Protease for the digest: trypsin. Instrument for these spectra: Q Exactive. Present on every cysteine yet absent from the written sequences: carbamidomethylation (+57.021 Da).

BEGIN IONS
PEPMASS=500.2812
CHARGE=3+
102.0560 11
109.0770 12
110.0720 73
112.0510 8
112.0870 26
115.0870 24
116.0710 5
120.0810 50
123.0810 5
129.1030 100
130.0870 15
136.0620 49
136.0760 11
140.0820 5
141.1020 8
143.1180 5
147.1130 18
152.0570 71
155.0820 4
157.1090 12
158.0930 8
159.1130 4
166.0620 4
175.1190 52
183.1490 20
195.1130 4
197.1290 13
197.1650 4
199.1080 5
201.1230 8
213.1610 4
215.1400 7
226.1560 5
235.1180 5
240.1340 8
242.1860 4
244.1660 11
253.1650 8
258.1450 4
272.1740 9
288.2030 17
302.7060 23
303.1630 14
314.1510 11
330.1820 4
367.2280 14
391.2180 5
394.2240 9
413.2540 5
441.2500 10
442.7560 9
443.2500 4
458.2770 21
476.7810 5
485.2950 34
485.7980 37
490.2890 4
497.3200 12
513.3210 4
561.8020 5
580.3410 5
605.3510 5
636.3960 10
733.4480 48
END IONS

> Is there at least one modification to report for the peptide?
Yes, it bears phosphorylation on S3.

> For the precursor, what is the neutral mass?
The value is 1497.822 Da, the product of (m/z − 1.00728) and 3.

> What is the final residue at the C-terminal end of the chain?
Lysine, i.e. K.

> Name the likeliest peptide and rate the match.
1. KLS[+79.9663]FPLPHRVPK	0.98

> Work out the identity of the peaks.
y1 at 147.11, y2 at 244.17, y5 at 636.40, y6 at 733.45, y6 2+ at 367.23, b2 at 242.19, y1-H2O at 129.10, y1-NH3 at 130.09, y2-H2O at 226.16, y10-H3PO4 2+ at 580.34, b4-H3PO4 at 458.28, int PHR at 391.22, int PHRV at 490.29, immonium H at 110.07, immonium R-NH3 at 112.09, immonium F at 120.08

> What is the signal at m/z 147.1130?
m/z 147.1130 is y1: the last residue (K), charge 1+.